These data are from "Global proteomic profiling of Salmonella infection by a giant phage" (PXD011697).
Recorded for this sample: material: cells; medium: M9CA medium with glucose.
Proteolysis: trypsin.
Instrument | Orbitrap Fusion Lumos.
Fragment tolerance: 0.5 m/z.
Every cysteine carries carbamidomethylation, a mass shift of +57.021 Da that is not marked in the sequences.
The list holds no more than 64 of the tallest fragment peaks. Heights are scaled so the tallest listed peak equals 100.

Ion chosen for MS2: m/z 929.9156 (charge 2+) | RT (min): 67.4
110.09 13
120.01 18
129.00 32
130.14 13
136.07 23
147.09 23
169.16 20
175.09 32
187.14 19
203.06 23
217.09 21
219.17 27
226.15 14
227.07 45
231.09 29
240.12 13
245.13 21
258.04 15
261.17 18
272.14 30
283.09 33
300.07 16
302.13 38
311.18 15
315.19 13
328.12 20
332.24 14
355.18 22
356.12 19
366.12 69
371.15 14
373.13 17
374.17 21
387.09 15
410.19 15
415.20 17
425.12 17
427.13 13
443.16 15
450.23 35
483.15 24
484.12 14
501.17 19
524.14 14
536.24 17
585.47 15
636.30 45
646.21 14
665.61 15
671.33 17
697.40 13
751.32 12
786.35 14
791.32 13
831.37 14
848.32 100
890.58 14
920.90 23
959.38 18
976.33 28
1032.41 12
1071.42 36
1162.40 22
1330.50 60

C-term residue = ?
R = arginine.

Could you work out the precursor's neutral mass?
(m/z − 1.00728) × 2 = 1857.817 Da.

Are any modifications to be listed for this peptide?
Yes, it has oxidation on M3.

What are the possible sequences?
FAM[Oxidation]YPAWQPDADFQR
Confidence in the match: 99%

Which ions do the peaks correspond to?
y1+ at 175.09, y3+ at 450.23, y5+ at 636.30, y6+ at 751.32, y7+ at 848.32, y8+ at 976.33, y9+ at 1162.40, y11+ at 1330.50, b2+ at 219.17, b3+ at 366.12, b6+ at 697.40, y7-NH3+ at 831.37, y8-NH3+ at 959.38, a4+ at 501.17, parent-H2O++ at 920.90, Y immonium at 136.07

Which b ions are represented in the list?
b2, b3 and b6.